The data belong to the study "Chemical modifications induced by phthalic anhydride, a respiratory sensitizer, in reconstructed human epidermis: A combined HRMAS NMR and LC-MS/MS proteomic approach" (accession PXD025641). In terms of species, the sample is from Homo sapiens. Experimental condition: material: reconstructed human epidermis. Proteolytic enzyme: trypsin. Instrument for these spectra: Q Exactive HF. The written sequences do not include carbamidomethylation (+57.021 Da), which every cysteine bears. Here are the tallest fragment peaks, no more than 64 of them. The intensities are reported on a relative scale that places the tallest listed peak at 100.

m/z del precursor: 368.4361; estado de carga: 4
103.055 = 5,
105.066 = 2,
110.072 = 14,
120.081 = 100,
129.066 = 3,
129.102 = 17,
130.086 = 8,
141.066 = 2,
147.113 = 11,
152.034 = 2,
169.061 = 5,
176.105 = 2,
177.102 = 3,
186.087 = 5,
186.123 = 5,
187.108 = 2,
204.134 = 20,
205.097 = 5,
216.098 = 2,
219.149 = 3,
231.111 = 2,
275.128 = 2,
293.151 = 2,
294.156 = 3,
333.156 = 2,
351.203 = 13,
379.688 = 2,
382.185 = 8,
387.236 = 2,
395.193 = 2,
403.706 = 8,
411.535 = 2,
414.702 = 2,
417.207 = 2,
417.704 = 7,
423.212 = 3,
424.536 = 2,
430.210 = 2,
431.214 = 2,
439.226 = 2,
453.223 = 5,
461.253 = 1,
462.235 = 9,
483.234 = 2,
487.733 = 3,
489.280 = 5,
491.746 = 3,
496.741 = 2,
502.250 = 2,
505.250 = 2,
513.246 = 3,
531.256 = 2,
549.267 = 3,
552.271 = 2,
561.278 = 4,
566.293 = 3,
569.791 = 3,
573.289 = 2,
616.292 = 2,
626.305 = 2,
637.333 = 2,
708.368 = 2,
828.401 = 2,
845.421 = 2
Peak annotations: Imm-H (110.07), Imm-F (120.08), y1-H2O (129.10), y1-NH3 (130.09), y1 (147.11), y3²⁺ (176.11), a2 (177.10), internal GQ (186.09), y2-H2O (186.12), y2-NH3 (187.11), y2 (204.13), b2 (205.10), internal SQ (216.10), internal HH (275.13), internal GVH (294.16), b3 (333.16), y3 (351.20), b7²⁺ (382.19), y8-NH3²⁺ (414.70), b8²⁺ (417.70), y8²⁺ (423.21), internal GVHH (431.21), b9²⁺ (453.22), y4-H2O (461.25), y4-NH3 (462.24), y9-NH3²⁺ (483.23), b10-H2O²⁺ (487.73), y9²⁺ (491.75), b10²⁺ (496.74), y5-NH3 (549.27), y11-NH3²⁺ (561.28), y5 (566.29), y11²⁺ (569.79), b6 (626.31), y6 (637.33), y7 (708.37), y8-NH3 (828.40), y8 (845.42)
ID: FGQGVHHAASQFGK [high]
Molecular formula: C66H95N21O18; Calculated monoisotopic mass: 1469.7164 Da; Bond coverage: 11 of 13; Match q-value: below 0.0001; Neutral mass: 1469.715 Da